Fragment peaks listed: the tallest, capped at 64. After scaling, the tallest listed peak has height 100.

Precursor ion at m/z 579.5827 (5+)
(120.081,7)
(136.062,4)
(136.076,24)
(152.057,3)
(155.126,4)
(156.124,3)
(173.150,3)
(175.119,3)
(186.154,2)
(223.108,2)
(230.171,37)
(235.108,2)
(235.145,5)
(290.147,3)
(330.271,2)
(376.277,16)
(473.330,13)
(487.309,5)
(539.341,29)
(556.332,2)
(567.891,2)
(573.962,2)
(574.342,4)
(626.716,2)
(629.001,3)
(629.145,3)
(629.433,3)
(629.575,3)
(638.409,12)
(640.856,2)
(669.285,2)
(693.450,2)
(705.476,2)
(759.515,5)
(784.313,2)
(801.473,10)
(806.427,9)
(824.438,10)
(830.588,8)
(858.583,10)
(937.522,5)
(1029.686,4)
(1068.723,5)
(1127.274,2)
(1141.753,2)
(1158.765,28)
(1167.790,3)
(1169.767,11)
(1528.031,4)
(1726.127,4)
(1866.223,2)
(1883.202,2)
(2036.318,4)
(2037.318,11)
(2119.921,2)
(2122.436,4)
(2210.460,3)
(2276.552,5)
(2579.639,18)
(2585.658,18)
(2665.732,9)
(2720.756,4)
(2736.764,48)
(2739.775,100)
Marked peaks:
  376.277 y1
  473.330 y2
  1169.767 y6
  2036.318 y12
  759.515 b3
  858.583 b4
  1068.723 b6
  1167.790 b7
  830.588 a4
  230.171 whole tag
Leading candidate: [+229.1629]-ATK[+229.1629]VPLVAEK[+229.1629]PLK[+229.1629]EPK[+229.1629]
Confidence: 0.90
Runners-up: n/a
Modifications: a TMT 6/10/11-plex tag on the N-terminus, a TMT 6/10/11-plex tag on K3, a TMT 6/10/11-plex tag on K10, a TMT 6/10/11-plex tag on K13 and a TMT 6/10/11-plex tag on K16
Formula: C121[13C]20H242N25[15N]5O32
Error: +0.6 ppm
Cleavages seen: 7 of 15
Source protein: Glycine--tRNA ligase (GARS1, P41250)
Location: 475-490
Organism: Homo sapiens

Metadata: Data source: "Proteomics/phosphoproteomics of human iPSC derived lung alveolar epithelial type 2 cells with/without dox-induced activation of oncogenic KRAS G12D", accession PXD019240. Organism(s): Homo sapiens. Experimental condition: strain: iPSC line with NKX2-1 GFP and SFTPC tdTomato reporters; material: iPSC-derived alveolar epithelial type 2 cells; genotype: doxycycline-inducible KRAS G12D in AAVS1; extract: phosphopeptide enrichment; tmt mix: doxycycline vs vehicle. Enzyme used for proteolysis: trypsin. Measurements were performed with Q Exactive HF-X as the instrument. Charge deconvolution was applied to those fragments whose charge was readable.